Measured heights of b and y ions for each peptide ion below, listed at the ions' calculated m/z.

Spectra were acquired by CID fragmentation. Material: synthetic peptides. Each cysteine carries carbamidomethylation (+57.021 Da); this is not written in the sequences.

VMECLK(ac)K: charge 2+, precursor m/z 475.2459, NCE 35
[
(147.1128) 0.120 (y1)
(231.1162) 0.190 (b2)
(317.2183) 0.150 (y2)
(360.1588) 0.080 (b3)
(425.7117) 0.140 (y6++)
(430.3024) 0.040 (y3)
(520.1894) 0.020 (b4)
(590.3331) 0.160 (y4)
(633.2735) 0.050 (b5)
(719.3756) 1.000 (y5)
(803.3790) 0.290 (b6)
(850.4161) 0.100 (y6)
]

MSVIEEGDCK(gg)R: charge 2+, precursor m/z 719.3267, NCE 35
[
(318.1482) 0.190 (b3)
(375.1716) 0.020 (y5++)
(417.2568) 0.130 (y2)
(431.2323) 0.260 (b4)
(439.6929) 0.030 (y6++)
(504.2142) 0.080 (y7++)
(560.2748) 0.350 (b5)
(577.2875) 0.470 (y3)
(610.2904) 0.370 (y9++)
(632.2708) 0.030 (b10++)
(653.8065) 0.210 (y10++)
(689.3174) 0.190 (b6)
(692.3145) 0.490 (y4)
(746.3389) 0.040 (b7)
(749.3359) 0.900 (y5)
(861.3658) 0.150 (b8)
(878.3785) 0.890 (y6)
(1007.4211) 1.000 (y7)
(1021.3965) 0.030 (b9)
(1120.5051) 0.280 (y8)
(1219.5736) 0.010 (y9)
(1263.5344) 0.100 (b10)
(1306.6056) 0.020 (y10)
]

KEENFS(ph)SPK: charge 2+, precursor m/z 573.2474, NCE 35
[
(244.1656) 0.470 (y2)
(249.6016) 0.080 (y4++)
(251.1188) 0.180 (b4++)
(258.1448) 0.250 (b2)
(323.1358) 0.060 (y5++)
(324.6530) 0.080 (b5++)
(331.1976) 0.690 (y3)
(380.1573) 0.050 (y6++)
(387.1874) 0.240 (b3)
(408.1522) 0.030 (b6++)
(444.6786) 0.130 (y7++)
(451.6682) 0.430 (b7++)
(498.1960) 1.000 (y4)
(500.1946) 0.510 (b8++)
(501.2303) 0.510 (b4)
(509.1999) 0.950 (y8++)
(645.2643) 0.850 (y5)
(648.2988) 0.310 (b5)
(759.3073) 0.320 (y6)
(815.2971) 0.110 (b6)
(888.3499) 0.300 (y7)
(902.3292) 0.260 (b7)
(999.3819) 0.550 (b8)
(1017.3925) 0.670 (y8)
]

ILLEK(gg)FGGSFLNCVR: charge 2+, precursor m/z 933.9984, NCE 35
[
(274.1874) 0.020 (y2)
(340.2595) 0.030 (b3)
(434.2180) 0.160 (y3)
(458.2686) 0.010 (b7++)
(469.3021) 0.060 (b4)
(505.2478) 0.010 (y9++)
(530.2953) 0.020 (b9++)
(548.2609) 0.360 (y4)
(603.8295) 0.020 (b10++)
(661.3450) 0.290 (y5)
(699.8510) 0.250 (y11++)
(711.4399) 0.280 (b5)
(717.3930) 0.020 (b12++)
(764.3723) 0.160 (y12++)
(797.4083) 0.020 (b13++)
(808.4134) 0.250 (y6)
(820.9143) 0.430 (y13++)
(846.9425) 0.020 (b14++)
(858.5084) 0.400 (b6)
(877.4564) 0.490 (y14++)
(895.4454) 0.210 (y7)
(915.5298) 0.360 (b7)
(952.4669) 0.310 (y8)
(972.5513) 0.090 (b8)
(1009.4884) 1.000 (y9)
(1059.5834) 0.120 (b9)
(1156.5568) 0.970 (y10)
(1206.6517) 0.090 (b10)
(1319.7358) 0.190 (b11)
(1398.6947) 0.200 (y11)
(1433.7787) 0.080 (b12)
(1527.7373) 0.060 (y12)
(1593.8093) 0.020 (b13)
(1640.8213) 0.030 (y13)
(1692.8778) 0.110 (b14)
]

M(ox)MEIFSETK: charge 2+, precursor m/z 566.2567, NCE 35
[
(248.1605) 0.202 (y2)
(279.0832) 0.393 (b2)
(377.2031) 0.045 (y3)
(408.1258) 0.506 (b3)
(464.2351) 0.337 (y4)
(521.2098) 0.337 (b4)
(611.3035) 0.865 (y5)
(668.2783) 0.135 (b5)
(724.3876) 0.933 (y6)
(755.3102) 0.034 (b6)
(853.4302) 1.000 (y7)
(884.3528) 0.101 (b7)
(984.4706) 0.101 (y8)
(985.4005) 0.090 (b8)
]

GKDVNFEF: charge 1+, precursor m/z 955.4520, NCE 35
[
(301.1506) 0.020 (b3)
(400.2191) 0.090 (b4)
(442.1973) 0.020 (y3)
(514.2620) 0.110 (b5)
(556.2402) 0.040 (y4)
(655.3086) 0.060 (y5)
(661.3304) 0.450 (b6)
(770.3356) 0.030 (y6)
(790.3730) 1.000 (b7)
(898.4305) 0.030 (y7)
]

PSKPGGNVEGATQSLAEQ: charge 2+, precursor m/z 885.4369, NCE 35
[
(276.1190) 0.020 (y2)
(313.1870) 0.180 (b3)
(347.1561) 0.050 (y3)
(460.2402) 0.050 (y4)
(467.2613) 0.020 (b5)
(497.7513) 0.010 (b11++)
(524.2827) 0.040 (b6)
(547.2722) 0.100 (y5)
(548.2751) 0.020 (b12++)
(612.3044) 0.110 (b13++)
(638.3256) 0.120 (b7)
(655.8204) 0.090 (b14++)
(675.3308) 0.080 (y6)
(712.3624) 0.120 (b15++)
(737.3940) 0.270 (b8)
(747.8810) 0.180 (b16++)
(776.3785) 0.180 (y7)
(793.3945) 0.120 (y16++)
(812.4023) 1.000 (b17++)
(836.9105) 0.100 (y17++)
(847.4156) 0.020 (y8)
(866.4366) 0.540 (b9)
(904.4371) 0.080 (y9)
(923.4581) 0.110 (b10)
(994.4952) 0.410 (b11)
(1033.4796) 0.120 (y10)
(1095.5430) 0.220 (b12)
(1132.5481) 0.020 (y11)
(1223.6014) 0.390 (b13)
(1303.6124) 0.010 (y13)
(1310.6335) 0.170 (b14)
(1423.7175) 0.320 (b15)
(1457.6866) 0.450 (y15)
(1494.7546) 0.270 (b16)
(1623.7972) 0.060 (b17)
]

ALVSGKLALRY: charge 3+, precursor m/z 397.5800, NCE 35
[
(185.1284) 0.423 (b2)
(284.1969) 0.096 (b3)
(318.1974) 0.019 (y5++)
(371.2289) 0.058 (b4)
(410.7556) 0.154 (y7++)
(451.2664) 0.058 (y3)
(454.2716) 1.000 (y8++)
(503.8058) 0.731 (y9++)
(522.3035) 0.038 (y4)
(560.3478) 0.077 (y10++)
]

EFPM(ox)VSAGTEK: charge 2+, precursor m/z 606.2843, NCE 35
[
(277.1183) 0.010 (b2)
(434.2245) 0.040 (y4)
(468.2288) 1.000 (y9++)
(505.2617) 0.030 (y5)
(592.2937) 0.140 (y6)
(691.3621) 0.040 (y7)
(935.4503) 0.080 (y9)
(936.4131) 0.030 (b9)
]

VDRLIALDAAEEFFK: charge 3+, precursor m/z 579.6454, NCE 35
[
(285.6497) 0.040 (y4++)
(294.1812) 0.120 (y2)
(299.1896) 0.020 (b5++)
(334.7081) 0.040 (b6++)
(350.1711) 0.020 (y5++)
(371.2037) 0.040 (b3)
(385.6896) 0.080 (y6++)
(391.2502) 0.190 (b7++)
(421.2082) 0.150 (y7++)
(441.2496) 0.140 (y3)
(448.7636) 0.320 (b8++)
(478.7216) 0.160 (y8++)
(484.2878) 0.500 (b4)
(519.8007) 0.270 (b10++)
(535.2637) 0.160 (y9++)
(570.2922) 0.310 (y4)
(597.3719) 0.200 (b5)
(648.8433) 0.100 (b12++)
(668.4090) 0.340 (b6)
(683.8663) 0.050 (y12++)
(699.3348) 1.000 (y5)
(722.3776) 0.220 (b13++)
(761.9169) 0.020 (y13++)
(770.3719) 0.960 (y6)
(781.4930) 0.310 (b7)
(795.9117) 0.350 (b14++)
(819.4303) 0.010 (y14++)
(841.4091) 0.360 (y7)
(896.5200) 0.170 (b8)
(956.4360) 0.400 (y8)
(967.5571) 0.060 (b9)
(1038.5942) 0.020 (b10)
(1069.5200) 0.030 (y9)
(1140.5571) 0.020 (y10)
]

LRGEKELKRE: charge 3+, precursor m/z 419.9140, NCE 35
[
(270.1924) 0.114 (b2)
(273.1739) 0.568 (y4++)
(292.6794) 0.114 (b5++)
(304.1616) 0.205 (y2)
(327.2139) 0.045 (b3)
(337.6952) 0.159 (y5++)
(357.2007) 0.659 (b6++)
(401.7427) 0.455 (y6++)
(413.7427) 0.227 (b7++)
(432.2565) 0.568 (y3)
(456.2565) 0.727 (b4)
(466.2640) 0.045 (y7++)
(477.7902) 0.136 (b8++)
(494.7747) 0.182 (y8++)
(545.3406) 1.000 (y4)
(555.8408) 0.068 (b9++)
(572.8253) 0.023 (y9++)
(584.3515) 0.659 (b5)
(674.3832) 0.341 (y5)
(713.3940) 0.250 (b6)
(826.4781) 0.023 (b7)
]

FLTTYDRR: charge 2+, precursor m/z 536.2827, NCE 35
[
(175.1190) 0.210 (y1)
(261.1598) 0.110 (b2)
(331.2201) 1.000 (y2)
(355.6826) 0.040 (y5++)
(362.2074) 0.100 (b3)
(406.2065) 0.140 (y6++)
(446.2470) 0.050 (y3)
(463.2551) 0.140 (b4)
(609.3104) 0.030 (y4)
(626.3184) 0.020 (b5)
(710.3580) 0.030 (y5)
(741.3454) 0.470 (b6)
(811.4057) 0.060 (y6)
(897.4465) 0.110 (b7)
]

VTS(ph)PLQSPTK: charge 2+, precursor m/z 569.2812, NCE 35
[
(201.1234) 0.120 (b2)
(248.1605) 0.010 (y2)
(280.6556) 0.190 (y5++)
(345.2133) 0.100 (y3)
(368.1217) 0.160 (b3)
(385.7240) 0.030 (y7++)
(432.2453) 0.620 (y4)
(469.2231) 0.050 (y8++)
(560.3038) 1.000 (y5)
(578.2585) 0.020 (b5)
(673.3879) 0.040 (y6)
(706.3171) 0.150 (b6)
(770.4407) 0.460 (y7)
(793.3492) 0.010 (b7)
(937.4390) 0.330 (y8)
(991.4496) 0.030 (b9)
(1038.4867) 0.020 (y9)
]